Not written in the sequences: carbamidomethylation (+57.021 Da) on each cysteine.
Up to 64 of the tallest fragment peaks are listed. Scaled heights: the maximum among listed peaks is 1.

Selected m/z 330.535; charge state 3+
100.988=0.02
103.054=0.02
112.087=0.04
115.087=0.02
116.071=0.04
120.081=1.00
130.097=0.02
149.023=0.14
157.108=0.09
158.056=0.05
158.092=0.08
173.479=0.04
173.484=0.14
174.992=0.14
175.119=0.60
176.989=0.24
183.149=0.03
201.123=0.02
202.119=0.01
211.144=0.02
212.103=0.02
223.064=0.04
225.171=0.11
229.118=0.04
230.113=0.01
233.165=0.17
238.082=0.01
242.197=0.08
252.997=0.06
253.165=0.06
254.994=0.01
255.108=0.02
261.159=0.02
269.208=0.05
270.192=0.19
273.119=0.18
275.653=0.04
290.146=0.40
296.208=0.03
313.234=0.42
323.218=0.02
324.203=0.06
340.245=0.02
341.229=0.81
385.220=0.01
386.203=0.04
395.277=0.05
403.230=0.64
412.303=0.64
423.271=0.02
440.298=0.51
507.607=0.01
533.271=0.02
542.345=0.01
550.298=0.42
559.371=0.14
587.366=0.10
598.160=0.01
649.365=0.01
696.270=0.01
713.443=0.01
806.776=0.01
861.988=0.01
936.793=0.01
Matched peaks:
m/z 175.119: y1 +R
m/z 290.146: y2 +D
m/z 403.230: y3 +I
m/z 202.119: y3++
m/z 550.298: y4 +F
m/z 275.653: y4++
m/z 649.365: y5 +V
m/z 270.192: b2 +RL
m/z 341.229: b3 +A
m/z 440.298: b4 +V
m/z 587.366: b5 +F
m/z 157.108: y1-H2O
m/z 158.092: y1-NH3
m/z 273.119: y2-NH3
m/z 385.220: y3-H2O
m/z 386.203: y3-NH3
m/z 533.271: y4-NH3
m/z 253.165: b2-NH3
m/z 323.218: b3-H2O
m/z 324.203: b3-NH3
m/z 423.271: b4-NH3
m/z 242.197: a2
m/z 313.234: a3
m/z 412.303: a4
m/z 559.371: a5
m/z 201.123: internal ID-CO
m/z 229.118: internal ID
m/z 233.165: internal FI-CO
m/z 261.159: internal FI
m/z 112.087: immonium R-NH3
m/z 120.081: immonium F
Best candidate: RLAVFIDR - 99%
Mods: none
Monoisotopic mass: 988.5818 Da
Matched intensity: 83%
Backbone bonds with an ion: 6 of 7
From protein: Gbp1p (GBP1, Q39568)
Species: Chlamydomonas reinhardtii
Neutral mass: 988.583 Da
Order taken from the database: R1-L2

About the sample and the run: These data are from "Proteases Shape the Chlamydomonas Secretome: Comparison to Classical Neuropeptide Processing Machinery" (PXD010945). Material from Chlamydomonas reinhardtii was analysed. Sample details: material: soluble secretome of mating gametes; extract: SDS-PAGE gel slice, tryptic digest. Proteins were proteolysed with trypsin. Mass spectrometer Orbitrap Fusion, fragmentation HCD.